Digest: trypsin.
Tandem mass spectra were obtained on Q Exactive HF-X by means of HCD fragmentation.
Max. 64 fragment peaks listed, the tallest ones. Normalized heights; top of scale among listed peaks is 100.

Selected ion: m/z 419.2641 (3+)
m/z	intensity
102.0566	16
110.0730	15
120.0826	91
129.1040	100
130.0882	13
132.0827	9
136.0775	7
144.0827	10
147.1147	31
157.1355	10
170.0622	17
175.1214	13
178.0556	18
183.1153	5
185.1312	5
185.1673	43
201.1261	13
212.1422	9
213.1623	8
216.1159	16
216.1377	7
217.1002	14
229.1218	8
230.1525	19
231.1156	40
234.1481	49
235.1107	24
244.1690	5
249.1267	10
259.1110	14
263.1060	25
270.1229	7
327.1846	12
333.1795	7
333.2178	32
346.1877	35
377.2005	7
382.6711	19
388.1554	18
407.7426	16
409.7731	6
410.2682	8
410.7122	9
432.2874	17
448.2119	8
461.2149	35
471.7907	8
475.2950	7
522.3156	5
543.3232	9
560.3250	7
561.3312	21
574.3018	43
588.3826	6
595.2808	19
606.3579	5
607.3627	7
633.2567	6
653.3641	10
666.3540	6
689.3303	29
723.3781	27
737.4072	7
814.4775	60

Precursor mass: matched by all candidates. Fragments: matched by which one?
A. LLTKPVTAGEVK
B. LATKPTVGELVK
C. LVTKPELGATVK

C

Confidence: very strong, 99%
Peak labels: 129.1040 [y1-H2O]; 814.4775 [y8]; 185.1673 [a2]; 147.1147 [y1]; 407.7426 [y8++]; 102.0566 [imm E]; 130.0882 [y1-NH3]; 201.1261 [y4-NH3++]; 471.7907 [y9++]; 213.1623 [b2]; 475.2950 [y5]; 588.3826 [y6]; 522.3156 [y10++]
Likely co-fragmented peptide: FDIDGNR/2 at m/z 418.70, with 175.1214 [y1]; 263.1060 [b2]; 346.1877 [y3]; 461.2149 [y4]; 574.3018 [y5]; 689.3303 [y6]